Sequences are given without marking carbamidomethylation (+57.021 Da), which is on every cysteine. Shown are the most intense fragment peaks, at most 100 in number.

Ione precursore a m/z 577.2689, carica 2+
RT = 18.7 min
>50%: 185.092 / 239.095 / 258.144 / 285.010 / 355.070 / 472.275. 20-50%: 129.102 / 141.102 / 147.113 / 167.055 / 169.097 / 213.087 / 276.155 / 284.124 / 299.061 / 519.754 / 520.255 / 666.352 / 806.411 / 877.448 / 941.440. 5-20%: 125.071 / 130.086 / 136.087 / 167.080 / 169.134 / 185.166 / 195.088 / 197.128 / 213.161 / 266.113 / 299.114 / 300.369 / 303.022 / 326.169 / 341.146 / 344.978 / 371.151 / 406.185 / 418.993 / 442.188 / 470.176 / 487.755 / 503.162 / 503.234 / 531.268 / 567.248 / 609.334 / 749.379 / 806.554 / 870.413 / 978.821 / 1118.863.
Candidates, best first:
1) DPAGM[Oxidation]GHPVEK	99%
Mods: oxidation on M5 | Elemental formula: C48H76N14O17S | Error: -0.1 ppm | Observed mass: 1152.523 Da
Peak labels:
ion	m/z
y_1+ +K	147.113
y_2+ +E	276.155
y_4+ +PV	472.275
y_5+ +H	609.334
y_6+ +G	666.352
y_8+ +GM[Oxidation]	870.413
y_9+ +A	941.440
y_10++ +P	519.754
b_2+ +DP	213.087
b_3+ +A	284.124
b_4+ +G	341.146
y_1-H2O+	129.102
y_1-NH3+	130.086
y_2-H2O+	258.144
y_8-CH4SO+	806.411
y_9-CH4SO+	877.448
y_10-CH4SO++	487.755
b_3-H2O+	266.113
b_5-H2O+	470.176
a_2+	185.092
PA-CO internal	141.102
PA internal	169.097
PV-CO internal	169.134
GH internal	195.088
PV internal	197.128
PVE internal	326.169
y_10++ iso1	520.255

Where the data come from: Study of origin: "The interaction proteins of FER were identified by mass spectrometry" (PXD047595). The analysed material came from Arabidopsis thaliana. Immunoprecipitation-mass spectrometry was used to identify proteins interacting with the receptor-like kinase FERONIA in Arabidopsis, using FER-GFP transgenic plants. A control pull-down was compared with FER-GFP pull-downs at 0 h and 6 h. Sample conditions: genotype: FER-GFP transgenic; treatment: FER-GFP pull-down. Enzyme used for proteolysis: trypsin. The measurements used Q Exactive Plus as the mass spectrometer and HCD for fragmentation.